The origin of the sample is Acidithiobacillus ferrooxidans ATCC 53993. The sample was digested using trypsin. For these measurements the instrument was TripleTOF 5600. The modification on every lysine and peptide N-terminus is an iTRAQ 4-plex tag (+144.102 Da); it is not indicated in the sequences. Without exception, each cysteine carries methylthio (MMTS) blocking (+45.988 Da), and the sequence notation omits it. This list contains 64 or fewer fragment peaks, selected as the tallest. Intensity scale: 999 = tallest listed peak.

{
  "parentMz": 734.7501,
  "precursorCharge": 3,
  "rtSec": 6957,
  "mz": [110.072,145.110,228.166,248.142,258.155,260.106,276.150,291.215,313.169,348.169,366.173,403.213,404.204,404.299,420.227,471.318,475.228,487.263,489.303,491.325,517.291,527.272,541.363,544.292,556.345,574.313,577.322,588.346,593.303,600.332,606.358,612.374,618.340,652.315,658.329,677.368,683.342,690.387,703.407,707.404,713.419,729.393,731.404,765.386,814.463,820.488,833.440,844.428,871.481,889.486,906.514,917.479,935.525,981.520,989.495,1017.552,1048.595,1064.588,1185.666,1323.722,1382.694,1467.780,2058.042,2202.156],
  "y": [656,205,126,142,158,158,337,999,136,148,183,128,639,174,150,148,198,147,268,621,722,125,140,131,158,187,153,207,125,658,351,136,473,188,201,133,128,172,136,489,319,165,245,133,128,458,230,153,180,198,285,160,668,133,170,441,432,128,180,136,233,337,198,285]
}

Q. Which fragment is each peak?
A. 291.22 = y1, 404.30 = y2, 491.33 = y3, 606.36 = y4, 707.40 = y5, 820.49 = y6, 935.53 = y7, 1048.60 = y8, 1185.67 = y9, 276.15 = b1, 404.20 = b2, 517.29 = b3, 618.34 = b4, 889.49 = b7, 1017.55 = b8, 588.35 = y4-H2O, 677.37 = y11-NH3(2+), 600.33 = b4-H2O, 713.42 = b5-H2O, 814.46 = b6-H2O, 871.48 = b7-H2O, 489.30 = a3, 110.07 = imm. H, 145.11 = tag ion

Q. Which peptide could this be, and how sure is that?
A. MQITITGQHLDLTDSIK, probability 90%

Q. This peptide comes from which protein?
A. Ribosome hibernation promoting factor (raiA, A0A2W1K2K3), residues 1 to 17.